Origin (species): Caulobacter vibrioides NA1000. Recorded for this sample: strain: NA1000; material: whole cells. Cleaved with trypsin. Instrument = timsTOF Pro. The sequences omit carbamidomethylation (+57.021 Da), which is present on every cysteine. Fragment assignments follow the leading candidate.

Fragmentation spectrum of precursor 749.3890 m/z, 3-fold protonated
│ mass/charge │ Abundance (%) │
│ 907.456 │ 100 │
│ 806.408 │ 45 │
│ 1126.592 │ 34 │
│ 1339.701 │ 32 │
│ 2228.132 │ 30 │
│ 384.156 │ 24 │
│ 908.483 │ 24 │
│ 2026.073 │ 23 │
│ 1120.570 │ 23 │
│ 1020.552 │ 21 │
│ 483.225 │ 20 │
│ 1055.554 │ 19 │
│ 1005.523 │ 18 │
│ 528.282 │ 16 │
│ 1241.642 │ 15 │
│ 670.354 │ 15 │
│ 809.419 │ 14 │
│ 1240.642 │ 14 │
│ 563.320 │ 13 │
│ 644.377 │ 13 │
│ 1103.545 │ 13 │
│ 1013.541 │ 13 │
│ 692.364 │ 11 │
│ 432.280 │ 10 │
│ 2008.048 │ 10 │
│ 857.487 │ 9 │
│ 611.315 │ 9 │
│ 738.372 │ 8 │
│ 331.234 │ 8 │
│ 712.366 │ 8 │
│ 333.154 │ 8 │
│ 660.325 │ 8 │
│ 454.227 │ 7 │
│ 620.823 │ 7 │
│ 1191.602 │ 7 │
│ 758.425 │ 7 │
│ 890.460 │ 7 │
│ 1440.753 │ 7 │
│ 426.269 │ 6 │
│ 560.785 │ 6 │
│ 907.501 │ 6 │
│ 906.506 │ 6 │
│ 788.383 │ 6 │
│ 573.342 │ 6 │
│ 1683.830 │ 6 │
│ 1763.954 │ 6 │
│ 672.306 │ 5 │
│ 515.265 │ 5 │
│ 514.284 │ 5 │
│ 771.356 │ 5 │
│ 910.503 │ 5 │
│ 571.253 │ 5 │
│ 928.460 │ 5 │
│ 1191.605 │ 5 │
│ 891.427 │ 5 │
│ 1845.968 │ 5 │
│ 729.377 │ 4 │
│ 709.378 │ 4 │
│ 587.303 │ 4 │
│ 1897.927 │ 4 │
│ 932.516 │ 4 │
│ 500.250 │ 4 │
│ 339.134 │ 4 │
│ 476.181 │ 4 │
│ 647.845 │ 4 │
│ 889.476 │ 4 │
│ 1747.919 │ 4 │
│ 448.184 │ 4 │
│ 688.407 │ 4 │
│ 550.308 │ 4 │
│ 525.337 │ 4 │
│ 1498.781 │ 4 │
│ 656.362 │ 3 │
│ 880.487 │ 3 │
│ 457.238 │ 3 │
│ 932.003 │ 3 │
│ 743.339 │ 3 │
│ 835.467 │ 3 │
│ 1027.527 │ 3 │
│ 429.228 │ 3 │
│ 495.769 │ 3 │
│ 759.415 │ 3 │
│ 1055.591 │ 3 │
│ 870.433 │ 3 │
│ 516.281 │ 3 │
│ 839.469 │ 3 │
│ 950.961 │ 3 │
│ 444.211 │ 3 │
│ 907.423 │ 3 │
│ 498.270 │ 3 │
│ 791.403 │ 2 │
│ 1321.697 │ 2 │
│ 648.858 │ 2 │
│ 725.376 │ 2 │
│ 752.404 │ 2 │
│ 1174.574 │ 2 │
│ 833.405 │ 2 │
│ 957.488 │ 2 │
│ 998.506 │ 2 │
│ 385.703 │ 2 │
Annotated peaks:
331.234,y3 +IAK
432.280,y4 +T
563.320,y5 +M
692.364,y6 +E
806.408,y7 +N
907.456,y8 +T
454.227,y8++
1120.570,y10 +NV
560.785,y10++
1191.605,y11 +A
1763.954,y16
932.003,y17++ +V
2026.073,y18 +Y
1013.541,y18++
384.156,b3 +GYY
483.225,b4 +V
611.315,b5 +K
809.419,b7 +PT
908.483,b8 +V
1055.554,b9 +F
528.282,b9++
1126.592,b10 +A
1240.642,b11 +N
620.823,b11++
1339.701,b12 +V
670.354,b12++
1440.753,b13 +T
1683.830,b15 +NE
788.383,y7-H2O
1103.545,y10-NH3
1174.574,y11-NH3
587.303,y11-H2O++
1845.968,y17-NH3
2008.048,y18-H2O
791.403,b7-H2O
1321.697,b12-H2O
712.366,b13-NH3++
833.405,b15-H2O++
1897.927,b17-H2O
880.487,a8
333.154,internal FAN
426.269,internal VKPT
444.211,internal VTNE
476.181,internal TNEM
516.281,internal PTVFA
1241.642,b11 isotope
First choice: GYYVKPTVFANVTNEMTIAK 0.99
Modified residues: none
Elemental formula: C103H160N24O30S
Calculated mass: 2245.1453 Da
Precursor mass error: -0.1 ppm
Intensity explained: 68%
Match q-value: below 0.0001
Protein: Aldehyde dehydrogenase (CCNA_00424, A0A0H3C6U9)
Location: 357-376
Species: Caulobacter vibrioides
Residues whose order the peaks leave open: G1-Y2, P6-T7, I18-K20